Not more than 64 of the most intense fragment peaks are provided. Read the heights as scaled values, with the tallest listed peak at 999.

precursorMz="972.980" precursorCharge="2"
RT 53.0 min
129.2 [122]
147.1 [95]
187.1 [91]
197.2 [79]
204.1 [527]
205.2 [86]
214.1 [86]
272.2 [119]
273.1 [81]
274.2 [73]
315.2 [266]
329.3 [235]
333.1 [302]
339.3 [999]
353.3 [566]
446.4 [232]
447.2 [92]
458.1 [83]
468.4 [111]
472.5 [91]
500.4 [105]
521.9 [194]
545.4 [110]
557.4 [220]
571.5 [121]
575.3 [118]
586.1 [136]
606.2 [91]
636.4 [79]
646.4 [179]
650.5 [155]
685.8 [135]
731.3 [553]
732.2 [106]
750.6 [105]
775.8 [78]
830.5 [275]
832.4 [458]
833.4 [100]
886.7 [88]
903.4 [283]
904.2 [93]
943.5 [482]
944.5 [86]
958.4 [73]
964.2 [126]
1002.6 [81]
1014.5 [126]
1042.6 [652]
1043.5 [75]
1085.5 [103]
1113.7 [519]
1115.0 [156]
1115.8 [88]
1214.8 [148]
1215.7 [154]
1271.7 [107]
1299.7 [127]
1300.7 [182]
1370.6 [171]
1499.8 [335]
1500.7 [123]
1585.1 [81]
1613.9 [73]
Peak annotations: [(147.1, "y1"), (204.1, "y2"), (333.1, "y3"), (446.4, "y4"), (575.3, "y5"), (646.4, "y6"), (832.4, "y8"), (903.4, "y9"), (1002.6, "y10"), (1214.8, "y12"), (214.1, "b2"), (329.3, "b3"), (545.4, "b5"), (731.3, "b7"), (830.5, "b8"), (943.5, "b9"), (472.5, "b9^2"), (1042.6, "b10"), (521.9, "b10^2"), (1113.7, "b11"), (586.1, "b12^2"), (1299.7, "b13"), (650.5, "b13^2"), (1370.6, "b14"), (685.8, "b14^2"), (1499.8, "b15"), (750.6, "b15^2"), (129.2, "y1-18"), (187.1, "y2-17"), (315.2, "y3-18"), (197.2, "b2-17"), (557.4, "y5-18 or b11^2"), (964.2, "precursor-18^2"), (732.2, "b7 iso1"), (833.4, "y8 iso1"), (904.2, "y9 iso1"), (944.5, "b9 iso1"), (1043.5, "b10 iso1"), (1500.7, "b15 iso1")]
Best hit: GRDSEADVLVAGEAELEGK (confidence 0.99)
Mods: none
Elemental formula: C80H133N23O33
Monoisotopic mass: 1943.9436 Da
Share of listed intensity explained: 68%
Source protein: Periaxin (Prx, O55103)
Species: Mus musculus
Order not shown by the fragments: G1-R2, S4-E5, A6-D7

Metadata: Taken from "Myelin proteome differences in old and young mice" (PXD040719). Taxonomy: Mus musculus. Experimental condition: strain: C57BL/6J; material: sciatic nerve myelin fraction (pooled nerves); extract: myelin isolated by sucrose gradient ultracentrifugation. The digesting enzyme was trypsin. Peptides were fragmented with HCD and the spectra were recorded on Orbitrap Fusion Lumos. Expect fragment mass errors of up to 0.5 m/z.